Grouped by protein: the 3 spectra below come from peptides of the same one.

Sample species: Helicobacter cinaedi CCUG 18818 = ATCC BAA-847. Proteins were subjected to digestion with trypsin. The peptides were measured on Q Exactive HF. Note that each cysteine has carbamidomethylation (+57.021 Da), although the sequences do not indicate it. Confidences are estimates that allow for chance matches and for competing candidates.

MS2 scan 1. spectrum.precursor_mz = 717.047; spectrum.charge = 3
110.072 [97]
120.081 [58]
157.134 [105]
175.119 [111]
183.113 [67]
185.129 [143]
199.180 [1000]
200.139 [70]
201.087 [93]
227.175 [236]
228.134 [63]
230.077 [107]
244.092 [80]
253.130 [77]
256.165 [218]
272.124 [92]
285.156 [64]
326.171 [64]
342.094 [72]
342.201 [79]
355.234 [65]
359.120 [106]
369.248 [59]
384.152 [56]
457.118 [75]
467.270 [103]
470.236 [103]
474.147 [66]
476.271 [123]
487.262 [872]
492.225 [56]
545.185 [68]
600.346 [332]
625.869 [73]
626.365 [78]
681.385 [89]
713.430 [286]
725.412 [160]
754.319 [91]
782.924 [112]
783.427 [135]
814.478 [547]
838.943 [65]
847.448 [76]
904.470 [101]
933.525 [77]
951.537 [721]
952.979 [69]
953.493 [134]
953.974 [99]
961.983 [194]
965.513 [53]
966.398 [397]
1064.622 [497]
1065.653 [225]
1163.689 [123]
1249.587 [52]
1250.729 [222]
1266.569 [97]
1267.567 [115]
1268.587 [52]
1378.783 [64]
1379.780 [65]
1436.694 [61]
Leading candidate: LLDNEDAQSVIHTLLPQSR
Certainty: 99%
Peak assignments: 175.12 is y1; 487.26 is y4; 600.35 is y5; 713.43 is y6; 814.48 is y7; 951.54 is y8; 476.27 is y8^2; 1064.62 is y9; 1163.69 is y10; 1250.73 is y11; 625.87 is y11^2; 1378.78 is y12; 725.41 is y13^2; 782.92 is y14^2; 847.45 is y15^2; 904.47 is y16^2; 961.98 is y17^2; 227.18 is b2; 342.20 is b3; 1436.69 is b13; 470.24 is y4-NH3; 933.53 is y8-H2O; 467.27 is y8-H2O^2; 681.39 is y12-NH3^2; 952.98 is y17-H2O^2; 754.32 is b7-NH3; 199.18 is a2; 230.08 is internal-DN; 244.09 is internal-NE; 359.12 is internal-DNE; 474.15 is internal-DNED; 110.07 is H immonium; 783.43 is y14^2 iso1; 1379.78 is y12 iso1
Likely co-fragmented peptide: AIAIVPDFDDMAR (2+, m/z 717.36): 185.13 is b2; 256.17 is b3; 369.25 is b4; 492.23 is y4; 966.40 is y8; 1249.59 is y11

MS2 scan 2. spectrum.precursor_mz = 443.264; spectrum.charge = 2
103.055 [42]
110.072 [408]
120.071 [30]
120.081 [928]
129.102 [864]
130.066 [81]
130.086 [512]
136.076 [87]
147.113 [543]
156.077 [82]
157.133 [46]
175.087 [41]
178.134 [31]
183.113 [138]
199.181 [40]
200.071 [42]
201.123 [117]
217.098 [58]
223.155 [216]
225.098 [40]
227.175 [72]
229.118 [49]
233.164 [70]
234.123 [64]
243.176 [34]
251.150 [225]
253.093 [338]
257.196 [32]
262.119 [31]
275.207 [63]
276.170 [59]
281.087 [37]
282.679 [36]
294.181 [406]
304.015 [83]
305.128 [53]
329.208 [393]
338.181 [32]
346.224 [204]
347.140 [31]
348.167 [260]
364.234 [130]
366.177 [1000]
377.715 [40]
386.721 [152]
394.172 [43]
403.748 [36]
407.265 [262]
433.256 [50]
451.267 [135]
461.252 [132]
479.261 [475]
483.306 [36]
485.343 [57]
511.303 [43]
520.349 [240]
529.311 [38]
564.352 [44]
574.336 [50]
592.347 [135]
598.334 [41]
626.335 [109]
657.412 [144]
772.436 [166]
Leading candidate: LDHILFK
Certainty: 99%
Peak assignments: 147.11 is y1; 294.18 is y2; 407.27 is y3; 520.35 is y4; 657.41 is y5; 329.21 is y5^2; 772.44 is y6; 386.72 is y6^2; 229.12 is b2; 366.18 is b3; 479.26 is b4; 592.35 is b5; 129.10 is y1-H2O; 130.09 is y1-NH3; 276.17 is y2-H2O; 377.72 is y6-H2O^2; 348.17 is b3-H2O; 461.25 is b4-H2O; 574.34 is b5-H2O; 201.12 is a2; 338.18 is a3; 451.27 is a4; 564.35 is a5; 199.18 is internal-IL-CO; 223.16 is internal-HI-CO; 225.10 is internal-DH-CO; 227.18 is internal-IL; 251.15 is internal-HI; 253.09 is internal-DH; 364.23 is internal-HIL; 511.30 is internal-HILF; 110.07 is H immonium; 120.08 is F immonium

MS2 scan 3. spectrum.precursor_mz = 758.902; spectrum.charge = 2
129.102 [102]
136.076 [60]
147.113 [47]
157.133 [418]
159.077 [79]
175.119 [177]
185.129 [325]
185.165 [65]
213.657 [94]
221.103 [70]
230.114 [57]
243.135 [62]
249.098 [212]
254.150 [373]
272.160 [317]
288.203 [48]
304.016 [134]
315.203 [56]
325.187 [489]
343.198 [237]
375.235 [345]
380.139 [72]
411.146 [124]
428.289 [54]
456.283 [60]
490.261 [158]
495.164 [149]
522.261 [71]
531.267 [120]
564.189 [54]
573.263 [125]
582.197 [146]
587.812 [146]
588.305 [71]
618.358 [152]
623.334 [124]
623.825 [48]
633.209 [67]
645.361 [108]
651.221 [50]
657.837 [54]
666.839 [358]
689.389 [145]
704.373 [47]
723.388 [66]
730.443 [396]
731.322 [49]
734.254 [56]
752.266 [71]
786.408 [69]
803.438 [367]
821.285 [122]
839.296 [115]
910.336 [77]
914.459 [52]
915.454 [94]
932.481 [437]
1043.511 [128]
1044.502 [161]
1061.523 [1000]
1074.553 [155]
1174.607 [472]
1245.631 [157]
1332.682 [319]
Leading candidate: ALSAIEENAKDSIR
Certainty: 99%
Peak assignments: 175.12 is y1; 288.20 is y2; 375.24 is y3; 490.26 is y4; 618.36 is y5; 689.39 is y6; 803.44 is y7; 932.48 is y8; 1061.52 is y9; 531.27 is y9^2; 1174.61 is y10; 587.81 is y10^2; 1245.63 is y11; 623.33 is y11^2; 1332.68 is y12; 666.84 is y12^2; 723.39 is y13^2; 185.13 is b2; 272.16 is b3; 343.20 is b4; 456.28 is b5; 786.41 is y7-NH3; 914.46 is y8-H2O; 915.45 is y8-NH3; 1043.51 is y9-H2O; 1044.50 is y9-NH3; 522.26 is y9-H2O^2; 657.84 is y12-H2O^2; 254.15 is b3-H2O; 325.19 is b4-H2O; 157.13 is a2; 315.20 is a4; 428.29 is a5; 159.08 is internal-SA; 243.14 is internal-IE

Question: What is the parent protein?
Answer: Methyl-accepting chemotaxis protein (HCBAA847_2154, A0AAI8MPM4).

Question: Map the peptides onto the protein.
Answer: ALSAIEENAKDSIR (137-150), LDHILFK (358-364), LLDNEDAQSVIHTLLPQSR (389-407).

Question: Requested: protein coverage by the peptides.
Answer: Coverage by residue: 40 of 459 (9%).